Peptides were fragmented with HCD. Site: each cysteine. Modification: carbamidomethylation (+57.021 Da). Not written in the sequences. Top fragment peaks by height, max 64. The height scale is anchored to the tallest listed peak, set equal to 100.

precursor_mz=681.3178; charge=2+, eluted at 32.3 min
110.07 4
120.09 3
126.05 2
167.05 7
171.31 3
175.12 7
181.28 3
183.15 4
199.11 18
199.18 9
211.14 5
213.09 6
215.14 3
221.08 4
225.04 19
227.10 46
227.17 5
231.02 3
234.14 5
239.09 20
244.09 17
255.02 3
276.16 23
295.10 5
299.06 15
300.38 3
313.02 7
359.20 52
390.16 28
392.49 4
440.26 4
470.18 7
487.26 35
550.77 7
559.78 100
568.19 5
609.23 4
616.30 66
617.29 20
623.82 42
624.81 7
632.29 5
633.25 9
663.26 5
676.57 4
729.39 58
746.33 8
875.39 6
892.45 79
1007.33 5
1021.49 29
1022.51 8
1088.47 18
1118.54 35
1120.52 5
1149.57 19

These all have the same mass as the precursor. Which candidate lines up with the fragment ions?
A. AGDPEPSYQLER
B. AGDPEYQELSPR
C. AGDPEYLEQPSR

Answer: C
b and y ions matched in the spectrum: 8 for A, 11 for B and 15 for C.

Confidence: very high, 99%
Fragment matches: 175.12 y1 | 199.11 internal-PE-CO | 213.09 internal-DP | 227.10 internal-PE | 244.09 b3 | 359.20 y3 | 390.16 internal-PEY | 470.18 b5 | 487.26 y4 | 550.77 y9-H2O++ | 559.78 y9++ | 616.30 y5 | 617.29 y10++ | 632.29 internal-PEYLE | 633.25 b6 | 729.39 y6 | 746.33 b7 | 875.39 b8 | 892.45 y7 | 1021.49 y8 | 1118.54 y9